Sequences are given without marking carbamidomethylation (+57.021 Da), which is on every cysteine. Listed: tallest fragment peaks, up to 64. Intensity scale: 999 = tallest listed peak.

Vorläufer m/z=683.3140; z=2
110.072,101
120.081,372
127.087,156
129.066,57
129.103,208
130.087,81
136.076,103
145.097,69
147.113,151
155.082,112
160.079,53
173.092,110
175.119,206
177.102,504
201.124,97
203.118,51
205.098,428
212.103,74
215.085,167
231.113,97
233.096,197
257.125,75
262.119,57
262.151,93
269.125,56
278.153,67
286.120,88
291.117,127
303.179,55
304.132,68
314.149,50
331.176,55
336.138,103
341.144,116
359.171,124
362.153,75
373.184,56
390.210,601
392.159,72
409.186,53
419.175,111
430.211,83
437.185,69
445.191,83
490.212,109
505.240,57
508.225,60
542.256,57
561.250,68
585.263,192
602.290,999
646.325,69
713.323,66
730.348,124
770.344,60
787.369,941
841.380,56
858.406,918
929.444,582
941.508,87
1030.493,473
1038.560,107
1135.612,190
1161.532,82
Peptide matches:
* GFMTAAGQPDQSR (0.99)
Modified residues: none | Formula: C56H88N18O20S | Monoisotopic mass: 1364.6143 Da | Precursor error: -0.6 ppm | Explained intensity: 76% | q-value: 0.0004 | Order not shown by the fragments: G1-F2
Identified fragments: 602.29 [y5]; 787.37 [y7]; 858.41 [y8]; 390.21 [y3]; 929.44 [y9]; 177.10 [a2]; 1030.49 [y10]; 205.10 [b2]; 120.08 [Imm-F]; 175.12 [y1]; 233.10 [internal MT]; 585.26 [y5-NH3]; 215.09 [internal MT-H2O]; 730.35 [y6]; 341.14 [internal QPD]; 155.08 [internal TA-H2O]; 419.18 [b4-H2O]; 173.09 [internal TA]; 490.21 [b5-H2O]; 336.14 [b3]; 262.15 [y2]; 286.12 [internal MTA-H2O]; 1161.53 [y11]; 257.13 [internal AGQ]; 145.10 [internal TA-CO]; 437.19 [b4]; 561.25 [b6-H2O]; 304.13 [internal MTA]; 713.32 [y6-NH3]; 508.23 [b5]; 770.34 [y7-NH3]; 505.24 [y4]; 129.07 [internal AG]; 373.18 [y3-NH3]; 841.38 [y8-NH3]

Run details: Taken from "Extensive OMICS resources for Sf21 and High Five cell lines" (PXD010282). Species listed for the study: Spodoptera frugiperda and Trichoplusia ni. The sample: strain: Sf21; material: cells; extract: tryptic peptides, high pH reversed-phase prefractionated; method: MaxQuant Andromeda peak list, HCD FTMS. Peptides were generated by digestion with trypsin. Multiply charged fragments may be listed at their singly charged m/z, since the data were charge-deconvoluted.